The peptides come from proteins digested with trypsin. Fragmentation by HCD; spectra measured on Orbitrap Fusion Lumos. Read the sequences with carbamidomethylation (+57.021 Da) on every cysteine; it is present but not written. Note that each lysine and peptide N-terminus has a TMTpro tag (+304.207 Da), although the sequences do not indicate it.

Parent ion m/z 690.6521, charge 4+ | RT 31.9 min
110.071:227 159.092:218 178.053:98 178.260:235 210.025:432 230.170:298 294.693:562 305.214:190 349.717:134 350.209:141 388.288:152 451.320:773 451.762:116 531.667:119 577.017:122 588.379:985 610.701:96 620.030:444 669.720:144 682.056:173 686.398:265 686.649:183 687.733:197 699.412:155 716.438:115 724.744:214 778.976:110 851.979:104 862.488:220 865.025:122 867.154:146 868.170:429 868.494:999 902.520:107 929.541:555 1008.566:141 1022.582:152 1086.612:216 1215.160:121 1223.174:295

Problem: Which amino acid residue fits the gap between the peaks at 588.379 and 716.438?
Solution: The residue mass of glutamine (Q) is 128.059, which matches the gap of 128.059.

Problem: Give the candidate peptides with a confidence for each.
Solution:
1) KKEEEATEWQHK: 99%

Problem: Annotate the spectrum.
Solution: imm(H) at 110.071, imm(W) at 159.092, y2 2+ at 294.693, tag ion at 305.214, y3-NH3 2+ at 350.209, y1 at 451.320, y4 2+ at 451.762, b7 3+ at 577.017, y2 at 588.379, b8 3+ at 620.030, b9 3+ at 682.056, prec-NH3 4+ at 686.398, prec-NH3 4+ M+1 at 686.649, y3-NH3 at 699.412, y3 at 716.438, b10 3+ at 724.744, b5 2+ at 778.976, b7 2+ at 865.025, y4 at 902.520, b8 2+ at 929.541, b9 2+ at 1022.582, b10 2+ at 1086.612

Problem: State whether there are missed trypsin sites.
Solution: The sequence shows 2: after K1 and K2.